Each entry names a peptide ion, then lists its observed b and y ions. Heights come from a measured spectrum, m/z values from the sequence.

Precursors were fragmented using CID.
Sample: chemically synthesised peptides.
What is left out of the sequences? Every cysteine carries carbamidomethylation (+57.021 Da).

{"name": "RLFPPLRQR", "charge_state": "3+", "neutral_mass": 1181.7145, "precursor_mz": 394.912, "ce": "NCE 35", "x": [1026.621, 1008.610, 913.537, 880.552, 766.468, 724.450, 669.415, 611.366, 572.363, 514.314, 513.814, 504.809, 459.279, 457.272, 440.779, 417.261, 383.738, 335.211, 306.187, 303.178, 286.685, 270.192, 257.660, 230.143, 209.134, 175.119, 152.092, 135.600], "rel_int": [1, 1, 1, 1, 4, 4, 4, 2, 2, 40, 85, 28, 5, 56, 31, 100, 60, 5, 4, 15, 6, 11, 15, 2, 1, 21, 1, 1], "ann": ["y(8)", "b(8)", "y(7)", "b(7)", "y(6)", "b(6)", "y(5)", "b(5)", "y(4)", "b(4)", "y(8)(2+)", "b(8)(2+)", "y(3)", "y(7)(2+)", "b(7)(2+)", "b(3)", "y(6)(2+)", "y(5)(2+)", "b(5)(2+)", "y(2)", "y(4)(2+)", "b(2)", "b(4)(2+)", "y(3)(2+)", "b(3)(2+)", "y(1)", "y(2)(2+)", "b(2)(2+)"]}

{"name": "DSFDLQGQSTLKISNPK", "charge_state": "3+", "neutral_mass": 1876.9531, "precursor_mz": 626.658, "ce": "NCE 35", "x": [1320.643, 1192.548, 1079.464, 987.583, 978.416, 891.384, 881.970, 866.431, 838.454, 817.905, 799.504, 764.920, 763.326, 717.367, 707.407, 706.304, 660.825, 650.865, 586.835, 578.246, 558.325, 494.295, 465.162, 450.779, 445.241, 400.255, 358.208, 350.135, 244.166, 223.124, 203.066], "rel_int": [1, 1, 1, 1, 3, 6, 3, 3, 50, 2, 2, 84, 7, 21, 63, 13, 2, 83, 100, 26, 9, 17, 11, 19, 4, 6, 1, 6, 2, 1, 7], "ann": ["b(12)", "b(11)", "b(10)", "y(9)", "b(9)", "b(8)", "y(16)(2+)", "b(16)(2+)", "y(15)(2+)", "b(15)(2+)", "y(7)", "y(14)(2+)", "b(7)", "b(13)(2+)", "y(13)(2+)", "b(6)", "b(12)(2+)", "y(12)(2+)", "y(11)(2+)", "b(5)", "y(5)", "y(9)(2+)", "b(4)", "y(8)(2+)", "y(4)", "y(7)(2+)", "y(3)", "b(3)", "y(2)", "y(4)(2+)", "b(2)"]}

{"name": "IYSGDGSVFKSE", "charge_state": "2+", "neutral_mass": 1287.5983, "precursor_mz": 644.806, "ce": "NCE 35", "x": [1175.521, 1141.552, 1054.520, 1012.458, 926.425, 925.426, 868.405, 779.357, 753.378, 696.356, 680.289, 609.324, 593.257, 588.264, 571.280, 536.235, 510.256, 506.733, 463.217, 434.706, 421.208, 377.193, 364.187, 363.187, 348.682, 277.155, 235.092], "rel_int": [6, 5, 19, 100, 18, 18, 13, 8, 19, 8, 1, 11, 4, 9, 10, 11, 27, 8, 1, 1, 2, 1, 9, 14, 1, 23, 11], "ann": ["y(11)", "b(11)", "b(10)", "y(10)", "b(9)", "y(9)", "y(8)", "b(8)", "y(7)", "y(6)", "b(7)", "y(5)", "b(6)", "y(11)(2+)", "b(11)(2+)", "b(5)", "y(4)", "y(10)(2+)", "y(9)(2+)", "y(8)(2+)", "b(4)", "y(7)(2+)", "b(3)", "y(3)", "y(6)(2+)", "b(2)", "y(2)"]}

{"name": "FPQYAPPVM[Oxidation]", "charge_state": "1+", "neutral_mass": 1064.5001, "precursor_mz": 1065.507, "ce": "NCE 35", "x": [918.439, 900.461, 821.386, 801.393, 704.340, 693.328, 607.287, 536.250, 530.264, 459.227, 373.187, 362.174], "rel_int": [2, 27, 2, 1, 4, 1, 11, 1, 8, 100, 1, 2], "ann": ["y(8)", "b(8)", "y(7)", "b(7)", "b(6)", "y(6)", "b(5)", "b(4)", "y(5)", "y(4)", "b(3)", "y(3)"]}

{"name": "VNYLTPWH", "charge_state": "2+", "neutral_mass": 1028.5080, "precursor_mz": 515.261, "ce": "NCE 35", "x": [930.447, 874.446, 816.404, 688.366, 653.341, 591.314, 540.257, 490.266, 465.727, 439.209, 408.706, 377.182, 342.156, 327.174, 270.632, 214.119, 156.077], "rel_int": [5, 1, 100, 2, 60, 21, 87, 38, 9, 65, 12, 49, 4, 1, 1, 34, 2], "ann": ["y(7)", "b(7)", "y(6)", "b(6)", "y(5)", "b(5)", "y(4)", "b(4)", "y(7)(2+)", "y(3)", "y(6)(2+)", "b(3)", "y(2)", "y(5)(2+)", "y(4)(2+)", "b(2)", "y(1)"]}

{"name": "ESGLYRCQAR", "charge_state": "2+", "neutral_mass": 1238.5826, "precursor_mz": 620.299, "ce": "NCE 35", "x": [1110.547, 1065.478, 1023.515, 994.441, 966.494, 866.383, 853.410, 706.352, 690.346, 555.777, 550.251, 534.245, 533.243, 512.261, 497.724, 483.751, 433.695, 427.208, 387.187, 374.215, 353.680, 345.677, 274.103, 246.156, 217.082, 175.119], "rel_int": [1, 11, 1, 3, 1, 2, 1, 4, 1, 100, 1, 18, 1, 6, 1, 1, 1, 2, 1, 3, 1, 1, 2, 2, 1, 1], "ann": ["y(9)", "b(9)", "y(8)", "b(8)", "y(7)", "b(7)", "y(6)", "b(6)", "y(5)", "y(9)(2+)", "b(5)", "y(4)", "b(9)(2+)", "y(8)(2+)", "b(8)(2+)", "y(7)(2+)", "b(7)(2+)", "y(6)(2+)", "b(4)", "y(3)", "b(6)(2+)", "y(5)(2+)", "b(3)", "y(2)", "b(2)", "y(1)"]}

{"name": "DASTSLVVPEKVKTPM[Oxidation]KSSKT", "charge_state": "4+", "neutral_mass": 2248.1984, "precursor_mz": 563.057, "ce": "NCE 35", "x": [1226.663, 1127.594, 1122.619, 1067.593, 1023.550, 1001.530, 999.499, 988.558, 938.035, 914.498, 895.455, 894.519, 870.457, 850.450, 837.977, 794.408, 788.442, 773.404, 738.908, 728.406, 697.355, 674.336, 625.860, 625.692, 613.835, 610.001, 575.267, 567.303, 561.813, 550.320, 518.291, 512.279, 485.940, 462.183, 460.590, 452.257, 448.231, 422.225, 417.576, 397.707, 375.151, 349.181, 335.193, 299.157, 274.103, 265.474, 248.160, 233.123, 187.071, 184.111, 168.100], "rel_int": [1, 1, 1, 1, 1, 1, 1, 1, 1, 1, 1, 1, 1, 1, 2, 1, 3, 1, 17, 1, 1, 3, 100, 1, 1, 1, 2, 1, 1, 65, 2, 11, 2, 2, 1, 1, 1, 1, 1, 1, 2, 1, 1, 1, 4, 1, 1, 1, 10, 1, 1], "ann": ["b(12)", "b(11)", "y(10)", "y(20)(2+)", "y(9)", "b(19)(2+)", "b(10)", "y(18)(2+)", "y(17)(2+)", "b(17)(2+)", "y(8)", "y(16)(2+)", "b(9)", "b(16)(2+)", "y(15)(2+)", "y(7)", "y(14)(2+)", "b(8)", "y(13)(2+)", "b(14)(2+)", "y(6)", "b(7)", "y(11)(2+)", "y(17)(3+)", "b(12)(2+)", "b(17)(3+)", "b(6)", "b(16)(3+)", "y(10)(2+)", "y(5)", "b(15)(3+)", "y(9)(2+)", "b(14)(3+)", "b(5)", "y(12)(3+)", "b(13)(3+)", "y(8)(2+)", "y(4)", "y(11)(3+)", "y(7)(2+)", "b(4)", "y(6)(2+)", "y(3)", "y(8)(3+)", "b(3)", "y(7)(3+)", "y(2)", "y(6)(3+)", "b(2)", "y(5)(3+)", "y(3)(2+)"]}

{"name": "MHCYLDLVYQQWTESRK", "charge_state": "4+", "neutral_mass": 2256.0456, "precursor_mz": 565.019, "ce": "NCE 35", "x": [1323.586, 1032.464, 977.927, 934.474, 934.411, 933.396, 869.889, 833.433, 820.312, 819.366, 806.416, 776.891, 726.326, 719.378, 709.342, 705.285, 704.321, 663.656, 662.836, 620.336, 613.302, 610.312, 598.267, 592.201, 555.958, 531.770, 519.289, 518.263, 516.736, 479.921, 467.741, 467.202, 442.226, 429.137, 410.659, 409.204, 403.711, 390.246, 354.849, 353.146, 312.163, 303.214, 296.604, 269.107, 260.148, 215.072, 207.450, 195.627, 173.768], "rel_int": [1, 3, 1, 7, 7, 12, 1, 1, 12, 1, 1, 46, 1, 23, 1, 6, 1, 19, 77, 1, 100, 1, 4, 8, 5, 8, 2, 15, 47, 23, 39, 39, 14, 1, 14, 16, 1, 1, 1, 8, 1, 1, 1, 1, 1, 1, 1, 1, 1], "ann": ["b(10)", "b(8)", "b(15)(2+)", "y(7)", "b(14)(2+)", "b(7)", "b(13)(2+)", "y(13)(2+)", "b(6)", "b(12)(2+)", "y(6)", "y(12)(2+)", "b(11)(2+)", "y(11)(2+)", "y(16)(3+)", "b(5)", "b(16)(3+)", "y(15)(3+)", "y(10)(2+)", "y(5)", "y(9)(2+)", "y(14)(3+)", "b(9)(2+)", "b(4)", "y(13)(3+)", "y(8)(2+)", "y(4)", "y(12)(3+)", "b(8)(2+)", "y(11)(3+)", "y(7)(2+)", "b(7)(2+)", "y(10)(3+)", "b(3)", "b(6)(2+)", "y(9)(3+)", "y(6)(2+)", "y(3)", "y(8)(3+)", "b(5)(2+)", "y(7)(3+)", "y(2)", "b(4)(2+)", "b(2)", "y(4)(2+)", "b(3)(2+)", "y(5)(3+)", "y(3)(2+)", "y(4)(3+)"]}

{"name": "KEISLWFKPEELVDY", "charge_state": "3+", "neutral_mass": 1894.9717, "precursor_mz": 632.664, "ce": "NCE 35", "x": [1387.726, 1258.683, 1139.562, 1032.588, 992.494, 904.493, 884.446, 864.399, 857.956, 800.443, 763.382, 757.424, 750.909, 694.366, 663.324, 638.303, 571.345, 570.285, 516.797, 509.261, 496.750, 458.261, 452.750, 396.177, 379.216, 371.229, 297.108, 258.145, 229.634, 182.081], "rel_int": [1, 1, 1, 1, 1, 2, 1, 1, 79, 100, 1, 1, 8, 4, 1, 1, 2, 1, 2, 1, 1, 1, 1, 1, 1, 1, 15, 1, 1, 1], "ann": ["b(11)", "b(10)", "y(9)", "b(8)", "y(8)", "b(7)", "y(14)(2+)", "y(7)", "b(14)(2+)", "b(13)(2+)", "y(12)(2+)", "b(6)", "b(12)(2+)", "b(11)(2+)", "y(10)(2+)", "y(5)", "b(5)", "y(9)(2+)", "b(8)(2+)", "y(4)", "y(8)(2+)", "b(4)", "b(7)(2+)", "y(3)", "b(6)(2+)", "b(3)", "y(2)", "b(2)", "b(4)(2+)", "y(1)"]}

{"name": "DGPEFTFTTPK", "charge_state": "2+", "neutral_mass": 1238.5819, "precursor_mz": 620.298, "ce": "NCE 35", "x": [1093.484, 1067.541, 996.431, 970.488, 895.383, 841.445, 794.336, 694.377, 647.267, 593.329, 562.785, 546.219, 534.274, 446.261, 421.226, 399.151, 345.213, 270.108, 244.166], "rel_int": [1, 1, 14, 5, 18, 43, 5, 56, 8, 37, 14, 25, 100, 11, 1, 10, 33, 1, 17], "ann": ["b(10)", "y(9)", "b(9)", "y(8)", "b(8)", "y(7)", "b(7)", "y(6)", "b(6)", "y(5)", "y(10)(2+)", "b(5)", "y(9)(2+)", "y(4)", "y(7)(2+)", "b(4)", "y(3)", "b(3)", "y(2)"]}

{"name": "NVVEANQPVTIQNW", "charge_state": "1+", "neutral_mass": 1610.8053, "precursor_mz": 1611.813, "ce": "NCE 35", "x": [1497.770, 1407.723, 1398.701, 1299.633, 1293.680, 1170.590, 1165.621, 1099.553, 1052.537, 985.510, 951.489, 857.452, 852.421, 760.399, 755.368, 661.330, 627.310, 513.267], "rel_int": [3, 38, 10, 12, 31, 14, 77, 8, 14, 15, 41, 100, 6, 1, 22, 4, 2, 1], "ann": ["y(13)", "b(13)", "y(12)", "y(11)", "b(12)", "y(10)", "b(11)", "y(9)", "b(10)", "y(8)", "b(9)", "y(7)", "b(8)", "y(6)", "b(7)", "y(5)", "b(6)", "b(5)"]}

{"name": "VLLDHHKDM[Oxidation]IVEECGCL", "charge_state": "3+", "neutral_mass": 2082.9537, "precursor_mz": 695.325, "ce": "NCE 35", "x": [1446.741, 1317.698, 1241.485, 1218.630, 1126.458, 1105.546, 992.950, 979.422, 976.937, 958.510, 936.408, 896.921, 868.411, 866.338, 843.484, 822.352, 788.395, 767.270, 723.874, 715.389, 685.293, 659.353, 638.227, 609.819, 578.330, 553.277, 509.185, 479.759, 441.271, 422.245, 358.198, 349.154, 326.244, 292.133, 213.160], "rel_int": [1, 1, 1, 4, 1, 1, 2, 2, 100, 2, 24, 68, 46, 3, 4, 5, 29, 7, 14, 6, 3, 54, 12, 13, 11, 7, 8, 3, 4, 2, 1, 2, 2, 6, 2], "ann": ["b(12)", "b(11)", "y(10)", "b(10)", "y(9)", "b(9)", "y(16)(2+)", "y(8)", "b(16)(2+)", "b(8)", "y(15)(2+)", "b(15)(2+)", "b(14)(2+)", "y(7)", "b(7)", "y(13)(2+)", "b(13)(2+)", "y(6)", "b(12)(2+)", "b(6)", "y(11)(2+)", "b(11)(2+)", "y(5)", "b(10)(2+)", "b(5)", "b(9)(2+)", "y(4)", "b(8)(2+)", "b(4)", "b(7)(2+)", "b(6)(2+)", "y(3)", "b(3)", "y(2)", "b(2)"]}